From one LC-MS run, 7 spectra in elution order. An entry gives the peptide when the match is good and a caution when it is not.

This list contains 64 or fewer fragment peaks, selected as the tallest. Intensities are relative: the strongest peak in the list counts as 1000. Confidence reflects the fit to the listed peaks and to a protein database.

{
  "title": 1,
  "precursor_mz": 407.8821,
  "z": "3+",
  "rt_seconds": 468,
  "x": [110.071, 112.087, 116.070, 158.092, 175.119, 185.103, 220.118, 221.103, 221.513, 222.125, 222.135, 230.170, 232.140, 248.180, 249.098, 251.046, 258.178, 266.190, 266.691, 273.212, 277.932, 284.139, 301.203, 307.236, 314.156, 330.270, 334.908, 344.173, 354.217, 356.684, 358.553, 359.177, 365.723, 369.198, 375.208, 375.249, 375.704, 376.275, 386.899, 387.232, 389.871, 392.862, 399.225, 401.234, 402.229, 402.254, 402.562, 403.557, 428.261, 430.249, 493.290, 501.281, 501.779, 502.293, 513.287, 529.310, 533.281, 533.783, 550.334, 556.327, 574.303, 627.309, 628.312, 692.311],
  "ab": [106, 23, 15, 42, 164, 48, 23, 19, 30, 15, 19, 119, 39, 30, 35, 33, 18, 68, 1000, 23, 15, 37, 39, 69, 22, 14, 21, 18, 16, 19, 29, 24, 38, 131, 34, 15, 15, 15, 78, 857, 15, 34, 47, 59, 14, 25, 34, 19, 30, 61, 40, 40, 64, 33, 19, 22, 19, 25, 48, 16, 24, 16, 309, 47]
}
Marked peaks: none made
Candidate peptides: unknown

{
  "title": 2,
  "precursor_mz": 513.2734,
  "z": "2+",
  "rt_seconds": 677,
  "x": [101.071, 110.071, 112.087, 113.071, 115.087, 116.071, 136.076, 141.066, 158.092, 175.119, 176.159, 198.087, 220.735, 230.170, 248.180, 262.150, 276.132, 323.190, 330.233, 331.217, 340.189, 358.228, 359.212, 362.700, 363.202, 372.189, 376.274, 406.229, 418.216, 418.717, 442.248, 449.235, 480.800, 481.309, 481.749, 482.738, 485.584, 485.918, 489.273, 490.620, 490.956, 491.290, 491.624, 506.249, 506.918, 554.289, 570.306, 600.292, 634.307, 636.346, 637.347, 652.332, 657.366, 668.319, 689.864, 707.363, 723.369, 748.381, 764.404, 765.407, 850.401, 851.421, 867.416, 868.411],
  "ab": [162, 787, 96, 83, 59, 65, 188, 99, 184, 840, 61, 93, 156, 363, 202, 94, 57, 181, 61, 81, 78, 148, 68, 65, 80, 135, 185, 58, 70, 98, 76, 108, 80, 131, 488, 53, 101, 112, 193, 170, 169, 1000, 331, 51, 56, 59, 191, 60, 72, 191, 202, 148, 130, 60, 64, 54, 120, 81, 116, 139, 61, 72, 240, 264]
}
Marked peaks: none made
Candidate peptides: not identified

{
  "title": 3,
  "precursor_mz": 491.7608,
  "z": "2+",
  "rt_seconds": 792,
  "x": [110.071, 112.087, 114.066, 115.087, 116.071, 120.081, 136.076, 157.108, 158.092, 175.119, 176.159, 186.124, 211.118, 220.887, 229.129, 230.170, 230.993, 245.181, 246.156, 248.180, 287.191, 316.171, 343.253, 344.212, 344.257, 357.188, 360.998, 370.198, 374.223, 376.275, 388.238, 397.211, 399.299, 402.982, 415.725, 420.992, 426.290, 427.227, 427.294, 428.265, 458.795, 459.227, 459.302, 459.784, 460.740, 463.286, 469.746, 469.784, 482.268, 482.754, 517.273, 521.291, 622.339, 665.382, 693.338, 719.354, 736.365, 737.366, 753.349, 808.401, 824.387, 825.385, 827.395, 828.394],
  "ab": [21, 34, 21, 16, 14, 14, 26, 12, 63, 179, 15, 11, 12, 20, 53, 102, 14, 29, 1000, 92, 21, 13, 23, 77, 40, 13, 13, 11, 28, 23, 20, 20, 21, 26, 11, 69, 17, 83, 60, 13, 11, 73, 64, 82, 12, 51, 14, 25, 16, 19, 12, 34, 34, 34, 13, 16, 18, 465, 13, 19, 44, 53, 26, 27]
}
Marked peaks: imm(R-NH3) (112.087) | imm(F) (120.081) | y1-H2O (157.108) | y1-NH3 (158.092) | y1 (175.119) | y2-NH3 (229.129) | cleaved tag (230.170) | y2 (246.156) | b1 (287.191) | b2 (374.223) | precursor-H2O++ (482.754) | b3 (521.291) | b4 (622.339) | b5-H2O (719.354) | b5 (737.366) | b6 (808.401)
Candidate peptides:
1. [TMT6plex]-GSFTDAR: 0.85
Chemical formula: C39[13C]4H68N11[15N]O14
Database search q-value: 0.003
Stretches of unproven order: none

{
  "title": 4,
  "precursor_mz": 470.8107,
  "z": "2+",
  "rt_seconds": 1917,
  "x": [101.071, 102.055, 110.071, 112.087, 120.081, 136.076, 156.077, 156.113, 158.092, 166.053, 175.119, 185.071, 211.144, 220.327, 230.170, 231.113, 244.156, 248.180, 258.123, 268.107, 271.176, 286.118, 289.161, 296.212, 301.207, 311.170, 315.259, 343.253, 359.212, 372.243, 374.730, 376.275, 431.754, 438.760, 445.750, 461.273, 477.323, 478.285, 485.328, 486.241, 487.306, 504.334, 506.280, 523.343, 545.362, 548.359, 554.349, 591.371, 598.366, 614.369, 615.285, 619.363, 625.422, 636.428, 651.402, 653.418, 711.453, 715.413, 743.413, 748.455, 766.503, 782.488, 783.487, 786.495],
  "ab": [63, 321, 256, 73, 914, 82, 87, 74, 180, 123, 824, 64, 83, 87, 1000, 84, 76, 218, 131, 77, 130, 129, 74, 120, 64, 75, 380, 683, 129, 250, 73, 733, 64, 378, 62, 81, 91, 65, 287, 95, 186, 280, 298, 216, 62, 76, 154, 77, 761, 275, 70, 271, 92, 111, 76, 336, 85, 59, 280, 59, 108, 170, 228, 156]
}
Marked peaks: imm(R-NH3) (112.087) | y1-NH3 (158.092) | y1 (175.119) | cleaved tag (230.170) | y2-NH3 (271.176) | int. PGGV (311.170) | a1 (315.259) | b1 (343.253) | b4 (554.349) | y6 (598.366) | a5 (625.422) | b5 (653.418) | b6 (766.503)
Candidate peptides:
1. [TMT6plex]-LPGGVLR: 0.45

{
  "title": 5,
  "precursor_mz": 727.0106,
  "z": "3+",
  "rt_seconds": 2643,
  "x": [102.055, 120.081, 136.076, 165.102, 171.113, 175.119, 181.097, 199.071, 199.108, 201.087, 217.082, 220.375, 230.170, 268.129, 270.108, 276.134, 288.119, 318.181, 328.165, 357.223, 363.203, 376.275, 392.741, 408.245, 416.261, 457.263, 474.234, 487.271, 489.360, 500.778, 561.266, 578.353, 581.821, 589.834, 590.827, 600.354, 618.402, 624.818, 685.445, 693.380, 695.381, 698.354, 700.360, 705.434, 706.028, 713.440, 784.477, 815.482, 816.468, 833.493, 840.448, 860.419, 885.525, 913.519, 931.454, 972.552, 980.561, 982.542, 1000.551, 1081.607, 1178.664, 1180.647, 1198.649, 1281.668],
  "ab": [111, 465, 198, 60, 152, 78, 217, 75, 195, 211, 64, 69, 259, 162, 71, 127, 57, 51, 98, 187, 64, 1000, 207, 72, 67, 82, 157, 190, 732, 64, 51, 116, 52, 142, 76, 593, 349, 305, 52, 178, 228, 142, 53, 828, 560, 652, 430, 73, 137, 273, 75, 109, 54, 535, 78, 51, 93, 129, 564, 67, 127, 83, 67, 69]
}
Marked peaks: none made
Candidate peptides: not identified
Some peaks fit a peptide that may have been co-isolated: [TMT6plex]-GAELIAESPTFQSEIK[TMT6plex]/3 at m/z 726.74, with y1 (376.275) | b3 (487.271) | y2 (489.360) | b4 (600.354) | y3 (618.402) | y4 (705.434) | b5 (713.440) | b6 (784.477) | y5 (833.493) | b7 (913.519) | y6 (980.561) | b8 (1000.551) | y7 (1081.607) | y8 (1178.664) | b10 (1198.649)

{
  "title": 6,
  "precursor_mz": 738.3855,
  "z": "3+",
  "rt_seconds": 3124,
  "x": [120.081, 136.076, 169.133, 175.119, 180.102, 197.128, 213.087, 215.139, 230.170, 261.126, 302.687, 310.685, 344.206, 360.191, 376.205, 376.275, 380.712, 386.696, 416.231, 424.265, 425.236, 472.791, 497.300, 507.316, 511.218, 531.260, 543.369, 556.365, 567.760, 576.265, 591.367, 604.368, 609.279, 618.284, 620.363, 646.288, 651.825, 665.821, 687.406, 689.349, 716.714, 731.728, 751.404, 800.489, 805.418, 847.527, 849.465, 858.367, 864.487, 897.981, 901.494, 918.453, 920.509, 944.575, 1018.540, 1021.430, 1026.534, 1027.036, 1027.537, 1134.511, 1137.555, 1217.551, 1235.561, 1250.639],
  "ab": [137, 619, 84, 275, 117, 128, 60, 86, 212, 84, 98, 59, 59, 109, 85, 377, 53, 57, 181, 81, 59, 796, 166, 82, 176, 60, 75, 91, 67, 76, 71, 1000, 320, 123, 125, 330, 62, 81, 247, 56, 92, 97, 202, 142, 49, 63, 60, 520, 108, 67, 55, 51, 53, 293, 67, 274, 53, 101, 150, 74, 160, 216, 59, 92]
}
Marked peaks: none made
Candidate peptides: no confident match
Some peaks fit a peptide that may have been co-isolated: [TMT6plex]-GEDDPDYLTIIM[Oxidation]PMK[TMT6plex]/3 at m/z 738.05, with y1 (376.275) | b2 (416.231) | y2 (507.316) | b3 (531.260) | y3 (604.368) | b4 (646.288) | y4 (751.404) | b6 (858.367) | y5 (864.487) | b7 (1021.430) | b8 (1134.511) | b9 (1235.561)

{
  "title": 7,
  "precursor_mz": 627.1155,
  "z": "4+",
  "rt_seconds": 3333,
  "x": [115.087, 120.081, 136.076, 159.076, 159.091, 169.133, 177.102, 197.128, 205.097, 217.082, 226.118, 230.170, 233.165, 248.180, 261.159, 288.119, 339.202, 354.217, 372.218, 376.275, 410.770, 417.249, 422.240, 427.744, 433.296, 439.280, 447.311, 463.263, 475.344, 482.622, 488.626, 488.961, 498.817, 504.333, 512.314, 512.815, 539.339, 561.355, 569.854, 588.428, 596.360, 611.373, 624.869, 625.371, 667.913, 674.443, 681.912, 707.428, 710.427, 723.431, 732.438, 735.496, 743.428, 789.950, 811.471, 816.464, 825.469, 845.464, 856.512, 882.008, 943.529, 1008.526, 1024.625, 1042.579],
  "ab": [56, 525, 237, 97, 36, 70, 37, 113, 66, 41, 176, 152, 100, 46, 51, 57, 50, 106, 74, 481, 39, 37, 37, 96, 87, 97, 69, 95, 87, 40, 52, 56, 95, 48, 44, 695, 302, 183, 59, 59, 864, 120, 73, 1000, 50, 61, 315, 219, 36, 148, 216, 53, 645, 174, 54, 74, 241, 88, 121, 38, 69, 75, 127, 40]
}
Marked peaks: none made
Candidate peptides: unassigned
Some peaks fit a peptide that may have been co-isolated: [TMT6plex]-IEEMLYPVIGAGK[TMT6plex]/3 at m/z 626.70, with y1 (376.275) | y2 (433.296) | y3 (504.333) | y4 (561.355) | y5 (674.443) | b5 (845.464) | b6 (1008.526)

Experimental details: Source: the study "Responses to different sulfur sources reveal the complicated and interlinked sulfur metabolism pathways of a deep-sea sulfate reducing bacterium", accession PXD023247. Source organism: Oceanidesulfovibrio marinus. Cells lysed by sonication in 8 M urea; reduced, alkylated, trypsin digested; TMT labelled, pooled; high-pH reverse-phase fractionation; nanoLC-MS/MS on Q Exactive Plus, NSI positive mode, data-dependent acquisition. Sample details: run type: fraction series; strain: CS1; material: cells. The protein sample was treated with trypsin for digestion. Run on Q Exactive Plus, fragmented with HCD.